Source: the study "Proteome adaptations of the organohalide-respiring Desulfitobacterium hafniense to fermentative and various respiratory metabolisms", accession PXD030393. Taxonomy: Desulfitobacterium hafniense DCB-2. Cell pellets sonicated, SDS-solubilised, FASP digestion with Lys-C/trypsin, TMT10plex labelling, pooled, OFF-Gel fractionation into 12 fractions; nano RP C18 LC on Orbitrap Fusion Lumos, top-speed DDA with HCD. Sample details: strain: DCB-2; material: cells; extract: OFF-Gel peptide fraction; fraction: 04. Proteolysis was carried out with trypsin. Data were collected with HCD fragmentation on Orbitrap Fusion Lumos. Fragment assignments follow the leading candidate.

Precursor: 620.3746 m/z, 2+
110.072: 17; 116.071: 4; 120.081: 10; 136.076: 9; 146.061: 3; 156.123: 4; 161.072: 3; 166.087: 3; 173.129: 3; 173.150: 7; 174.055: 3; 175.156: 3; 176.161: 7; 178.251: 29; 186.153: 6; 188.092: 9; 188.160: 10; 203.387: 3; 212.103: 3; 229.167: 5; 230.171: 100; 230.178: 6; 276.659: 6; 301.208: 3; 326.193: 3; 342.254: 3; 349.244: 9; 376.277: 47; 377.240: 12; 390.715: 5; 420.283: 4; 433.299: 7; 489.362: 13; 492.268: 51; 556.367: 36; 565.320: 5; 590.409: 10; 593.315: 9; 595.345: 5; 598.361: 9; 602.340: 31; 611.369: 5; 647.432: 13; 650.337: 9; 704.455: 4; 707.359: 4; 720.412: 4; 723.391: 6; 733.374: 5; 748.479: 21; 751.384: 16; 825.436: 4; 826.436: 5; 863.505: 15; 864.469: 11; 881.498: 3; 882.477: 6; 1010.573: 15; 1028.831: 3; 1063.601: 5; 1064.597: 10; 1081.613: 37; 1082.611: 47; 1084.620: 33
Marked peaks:
  376.277 y1
  489.362 y2
  590.409 y3
  647.432 y4
  748.479 y5
  863.505 y6
  377.240 b1
  492.268 b2
  593.315 b3
  650.337 b4
  751.384 b5
  864.469 b6
  733.374 b5-H2O
  349.244 a1
  565.320 a3
  723.391 a5
  611.369 prec-H2O 2+
  120.081 Imm-F
  230.171 cleaved tag
Likeliest peptide: (tmt)-FDTGTLK(tmt) (prob. 99%)
Modifications: a TMT 6/10/11-plex tag on the N-terminus and a TMT 6/10/11-plex tag on K7 | Mass error: +5.7 ppm | Intensity explained: 47% | Bond coverage: 6 of 6 | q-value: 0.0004 | Taxon: Desulfitobacterium hafniense